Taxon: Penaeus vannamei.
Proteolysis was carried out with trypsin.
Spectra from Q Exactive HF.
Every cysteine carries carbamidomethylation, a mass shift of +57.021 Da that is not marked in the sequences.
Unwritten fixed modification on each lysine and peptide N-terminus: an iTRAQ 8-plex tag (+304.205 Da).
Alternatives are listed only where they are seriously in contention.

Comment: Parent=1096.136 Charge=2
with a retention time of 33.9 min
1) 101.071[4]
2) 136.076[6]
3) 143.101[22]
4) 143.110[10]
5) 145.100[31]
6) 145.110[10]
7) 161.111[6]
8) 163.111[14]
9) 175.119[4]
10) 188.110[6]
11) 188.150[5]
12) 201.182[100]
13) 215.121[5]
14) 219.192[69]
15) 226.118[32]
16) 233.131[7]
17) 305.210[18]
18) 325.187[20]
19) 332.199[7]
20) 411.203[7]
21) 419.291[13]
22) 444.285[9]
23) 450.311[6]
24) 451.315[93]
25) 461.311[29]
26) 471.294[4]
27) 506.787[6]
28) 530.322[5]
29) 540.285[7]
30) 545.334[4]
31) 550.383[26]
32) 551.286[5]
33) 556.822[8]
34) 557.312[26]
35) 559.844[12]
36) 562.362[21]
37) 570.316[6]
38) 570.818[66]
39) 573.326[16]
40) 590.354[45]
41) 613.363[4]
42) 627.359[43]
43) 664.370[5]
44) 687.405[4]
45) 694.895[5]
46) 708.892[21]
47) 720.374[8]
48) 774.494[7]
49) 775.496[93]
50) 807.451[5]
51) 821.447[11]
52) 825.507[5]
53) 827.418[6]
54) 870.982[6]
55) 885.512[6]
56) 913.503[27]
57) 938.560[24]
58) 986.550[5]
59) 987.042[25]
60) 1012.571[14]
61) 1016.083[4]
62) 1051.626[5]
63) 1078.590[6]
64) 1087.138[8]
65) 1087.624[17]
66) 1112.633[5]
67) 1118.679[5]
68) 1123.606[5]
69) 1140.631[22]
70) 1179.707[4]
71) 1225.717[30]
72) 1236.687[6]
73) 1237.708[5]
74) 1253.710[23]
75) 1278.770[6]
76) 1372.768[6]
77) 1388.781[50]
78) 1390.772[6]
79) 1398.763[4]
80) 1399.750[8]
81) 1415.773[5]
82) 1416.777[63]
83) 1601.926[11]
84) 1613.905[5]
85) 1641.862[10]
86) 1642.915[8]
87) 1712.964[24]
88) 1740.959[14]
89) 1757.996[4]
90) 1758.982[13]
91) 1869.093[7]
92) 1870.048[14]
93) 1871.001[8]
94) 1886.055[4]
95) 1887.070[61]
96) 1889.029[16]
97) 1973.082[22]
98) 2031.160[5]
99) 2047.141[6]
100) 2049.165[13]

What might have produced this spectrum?
REPPEVQIYPQVK (99%)

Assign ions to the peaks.
| m/z | ion |
|---|---|
| 451.315 | y1 |
| 550.383 | y2 |
| 775.496 | y4 |
| 938.560 | y5 |
| 1179.707 | y7 |
| 1278.770 | y8 |
| 1601.926 | y11 |
| 461.311 | b1 |
| 590.354 | b2 |
| 687.405 | b3 |
| 913.503 | b5 |
| 1012.571 | b6 |
| 506.787 | b6^2+ |
| 1140.631 | b7 |
| 570.818 | b7^2+ |
| 1253.710 | b8 |
| 627.359 | b8^2+ |
| 1416.777 | b9 |
| 708.892 | b9^2+ |
| 821.447 | b11^2+ |
| 1740.959 | b12 |
| 870.982 | b12^2+ |
| 1390.772 | y9-17 |
| 1712.964 | y12-18 |
| 573.326 | b2-17 |
| 1123.606 | b7-17 |
| 1236.687 | b8-17 |
| 1398.763 | b9-18 |
| 1399.750 | b9-17 |
| 562.362 | a2 |
| 885.512 | a5 |
| 1112.633 | a7 |
| 1225.717 | a8 |
| 1388.781 | a9 |
| 1087.138 | precursor-18^2+ |
| 1087.624 | precursor-17^2+ |
| 226.118 | int PQ |
| 325.187 | int PQV |
| 101.071 | immonium Q |
| 136.076 | immonium Y |
| 305.210 | whole tag |

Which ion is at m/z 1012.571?
m/z 1012.571 is due to b6, that is, the first 6 residues (REPPEV), charge 1+.

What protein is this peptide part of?
Putative basement membrane-specific heparan sulfate proteoglycan core protein isoform X11 (C7M84_005268, A0A3R7SUV3), residues 993 to 1005.

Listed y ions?
y1, y2, y4, y5, y7, y8 and y11.